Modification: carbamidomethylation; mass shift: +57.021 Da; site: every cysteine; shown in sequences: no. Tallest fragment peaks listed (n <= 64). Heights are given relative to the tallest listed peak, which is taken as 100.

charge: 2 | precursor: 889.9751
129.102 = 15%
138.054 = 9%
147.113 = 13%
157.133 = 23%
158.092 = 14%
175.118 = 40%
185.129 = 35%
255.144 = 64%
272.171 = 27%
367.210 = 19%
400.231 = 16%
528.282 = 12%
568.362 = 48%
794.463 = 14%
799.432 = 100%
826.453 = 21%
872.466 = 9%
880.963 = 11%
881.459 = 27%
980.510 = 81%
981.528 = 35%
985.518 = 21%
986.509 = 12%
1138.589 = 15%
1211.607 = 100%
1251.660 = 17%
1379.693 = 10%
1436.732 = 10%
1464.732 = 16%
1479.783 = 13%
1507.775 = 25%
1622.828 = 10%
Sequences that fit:
- ALLGGRPEADSALQGAPR - 99%
Molecular formula: C75H127N25O25
Theoretical neutral mass: 1777.9435 Da
Precursor mass error: -4.4 ppm
Bonds covered: 10 of 17
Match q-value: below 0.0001
Protein's organism: Rattus norvegicus
Observed mass: 1777.936 Da
Residues whose order the peaks leave open: A1-L2, L3-R6, P7-E8, A9-D10, S11-A12
What each peak is:
129.102 = 15% ?
138.054 = 9% ?
147.113 = 13% ?
157.133 = 23% a2
158.092 = 14% y1-NH3
175.118 = 40% y1
185.129 = 35% b2
255.144 = 64% y2-NH3
272.171 = 27% y2
367.210 = 19% ?
400.231 = 16% y4
528.282 = 12% y5
568.362 = 48% b6
794.463 = 14% b8
799.432 = 100% y8
826.453 = 21% ?
872.466 = 9% ?
880.963 = 11% p-H2O++
881.459 = 27% p-NH3++
980.510 = 81% b10
981.528 = 35% ?
985.518 = 21% y10
986.509 = 12% ?
1138.589 = 15% b12
1211.607 = 100% y12
1251.660 = 17% b13
1379.693 = 10% ?
1436.732 = 10% b15
1464.732 = 16% y15-NH3
1479.783 = 13% a16
1507.775 = 25% b16
1622.828 = 10% ?

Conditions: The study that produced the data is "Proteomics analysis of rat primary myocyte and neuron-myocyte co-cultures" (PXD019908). Organism of origin: Rattus norvegicus. Enzyme used for proteolysis: trypsin. Note that the instrument was Q Exactive.